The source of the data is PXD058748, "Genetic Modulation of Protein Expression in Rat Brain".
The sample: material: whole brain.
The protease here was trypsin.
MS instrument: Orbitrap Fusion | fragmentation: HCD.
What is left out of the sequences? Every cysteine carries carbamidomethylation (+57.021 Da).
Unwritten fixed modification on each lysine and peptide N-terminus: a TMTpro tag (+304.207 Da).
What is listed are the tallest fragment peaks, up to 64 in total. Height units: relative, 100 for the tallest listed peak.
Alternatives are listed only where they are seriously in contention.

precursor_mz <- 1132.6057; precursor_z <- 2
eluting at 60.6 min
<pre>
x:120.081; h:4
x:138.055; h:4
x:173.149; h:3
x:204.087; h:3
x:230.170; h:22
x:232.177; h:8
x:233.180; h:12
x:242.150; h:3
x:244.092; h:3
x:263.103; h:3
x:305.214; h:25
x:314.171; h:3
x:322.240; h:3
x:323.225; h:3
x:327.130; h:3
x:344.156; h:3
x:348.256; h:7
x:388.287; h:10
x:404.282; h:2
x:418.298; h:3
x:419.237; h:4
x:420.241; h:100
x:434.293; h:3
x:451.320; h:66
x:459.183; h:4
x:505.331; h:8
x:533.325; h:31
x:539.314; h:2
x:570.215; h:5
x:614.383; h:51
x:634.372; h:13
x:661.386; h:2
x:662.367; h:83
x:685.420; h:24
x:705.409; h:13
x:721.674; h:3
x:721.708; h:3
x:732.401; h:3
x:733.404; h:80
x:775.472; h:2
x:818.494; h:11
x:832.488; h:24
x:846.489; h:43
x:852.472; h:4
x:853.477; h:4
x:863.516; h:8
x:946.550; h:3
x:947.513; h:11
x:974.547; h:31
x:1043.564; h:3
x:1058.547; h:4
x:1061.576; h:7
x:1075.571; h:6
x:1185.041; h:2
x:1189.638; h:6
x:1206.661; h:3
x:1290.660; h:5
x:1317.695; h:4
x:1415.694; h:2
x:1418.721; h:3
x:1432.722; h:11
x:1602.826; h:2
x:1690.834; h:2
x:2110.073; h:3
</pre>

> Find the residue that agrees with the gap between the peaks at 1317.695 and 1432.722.
Delta = 115.027; match: aspartate (D) (residue mass 115.027).

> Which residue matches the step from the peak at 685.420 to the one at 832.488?
They sit 147.068 apart, and that matches phenylalanine (F) (residue mass 147.068).

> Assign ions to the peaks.
y1: 451.32
y2: 614.38
y3: 685.42
y4: 832.49
y5: 947.51
y6: 1075.57
y8: 1290.66
y9: 1418.72
b1: 420.24
b2: 533.33
b3: 662.37
b4: 733.40
b5: 846.49
b6: 974.55
b7: 1061.58
b8: 1189.64
b9: 1317.70
b10: 1432.72
y1-NH3: 434.29
y6-NH3: 1058.55
b7-H2O: 1043.56
b10-NH3: 1415.69
a2: 505.33
a3: 634.37
a4: 705.41
a5: 818.49
a6: 946.55
internal LQ: 242.15
internal QD: 244.09
internal DF: 263.10
internal LEA: 314.17
internal QSQ: 344.16
internal SQQD: 459.18
F immonium: 120.08
whole tag: 305.21

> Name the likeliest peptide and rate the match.
DLEALQSQQDFAYK (0.99)

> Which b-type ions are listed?
b1, b2, b3, b4, b5, b6, b7, b8, b9 and b10.

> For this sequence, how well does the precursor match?
We calculate m/z 1132.6064, so the error is -0.6 ppm.

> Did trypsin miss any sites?
Missed cleavages: none.